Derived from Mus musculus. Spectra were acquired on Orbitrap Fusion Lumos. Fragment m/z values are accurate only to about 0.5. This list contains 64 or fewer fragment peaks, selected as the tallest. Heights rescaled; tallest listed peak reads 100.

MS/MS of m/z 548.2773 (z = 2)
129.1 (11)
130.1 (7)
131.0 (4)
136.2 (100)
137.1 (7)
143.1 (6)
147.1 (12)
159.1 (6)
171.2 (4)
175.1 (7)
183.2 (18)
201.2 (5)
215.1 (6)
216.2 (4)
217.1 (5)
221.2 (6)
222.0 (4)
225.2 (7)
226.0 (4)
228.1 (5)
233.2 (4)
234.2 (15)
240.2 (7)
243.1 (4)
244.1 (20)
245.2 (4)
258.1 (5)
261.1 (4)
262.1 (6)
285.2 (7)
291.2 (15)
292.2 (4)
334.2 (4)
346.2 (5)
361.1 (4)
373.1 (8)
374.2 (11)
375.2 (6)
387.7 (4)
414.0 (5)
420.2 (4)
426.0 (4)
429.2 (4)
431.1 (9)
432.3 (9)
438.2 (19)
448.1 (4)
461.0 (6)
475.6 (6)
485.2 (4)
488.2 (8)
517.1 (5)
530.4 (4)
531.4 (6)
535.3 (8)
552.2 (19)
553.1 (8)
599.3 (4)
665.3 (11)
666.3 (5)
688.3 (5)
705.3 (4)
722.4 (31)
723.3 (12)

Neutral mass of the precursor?
First m/z − 1.00728, then × 2: 1094.540 Da.

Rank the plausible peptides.
(-17.03)-QVYGLNFGSK (high)

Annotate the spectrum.
147.1	y1 +K
234.2	y2 +S
291.2	y3 +G
438.2	y4 +F
552.2	y5 +N
665.3	y6 +L
722.4	y7 +G
374.2	b3 +(-17.03)-QVY
431.1	b4 +G
129.1	y1-H2O
217.1	y2-NH3
420.2	y4-H2O
535.3	y5-NH3
414.0	b4-NH3
183.2	a2
346.2	a3
136.2	immonium Y
553.1	y5 iso1
666.3	y6 iso1
723.3	y7 iso1

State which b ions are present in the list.
b3 and b4.